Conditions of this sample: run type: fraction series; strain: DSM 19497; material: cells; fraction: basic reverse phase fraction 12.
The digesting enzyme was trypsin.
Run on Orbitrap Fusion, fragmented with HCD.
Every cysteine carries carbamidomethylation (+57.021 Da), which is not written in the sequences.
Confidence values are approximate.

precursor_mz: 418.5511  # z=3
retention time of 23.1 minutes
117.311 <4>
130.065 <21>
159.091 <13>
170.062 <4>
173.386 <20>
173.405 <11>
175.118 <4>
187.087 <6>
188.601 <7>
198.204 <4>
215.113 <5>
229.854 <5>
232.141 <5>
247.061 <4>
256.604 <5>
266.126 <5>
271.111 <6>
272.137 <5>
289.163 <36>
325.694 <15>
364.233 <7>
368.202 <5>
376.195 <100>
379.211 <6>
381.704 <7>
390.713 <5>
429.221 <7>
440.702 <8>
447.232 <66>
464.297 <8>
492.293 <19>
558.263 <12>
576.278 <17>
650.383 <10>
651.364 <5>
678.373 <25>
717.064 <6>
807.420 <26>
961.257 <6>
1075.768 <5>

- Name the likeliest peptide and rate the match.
  LLHGAWEASGGR
Assignment confidence: firm

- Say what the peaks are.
  159.09 is imm. W, 175.12 is y1, 188.60 is y4^2, 215.11 is y2-NH3, 232.14 is y2, 266.13 is HGA internal, 272.14 is y3-NH3, 289.16 is y3, 364.23 is b3, 376.20 is y4, 379.21 is LHGA internal, 429.22 is y5-H2O, 447.23 is y5, 464.30 is a5, 492.29 is b5, 558.26 is y6-H2O, 576.28 is y6, 650.38 is a6, 678.37 is b6, 807.42 is b7

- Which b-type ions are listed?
  b3, b5, b6 and b7.

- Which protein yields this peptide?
  Transaldolase (tal, A0A0D8FYC5), residues 91 to 102.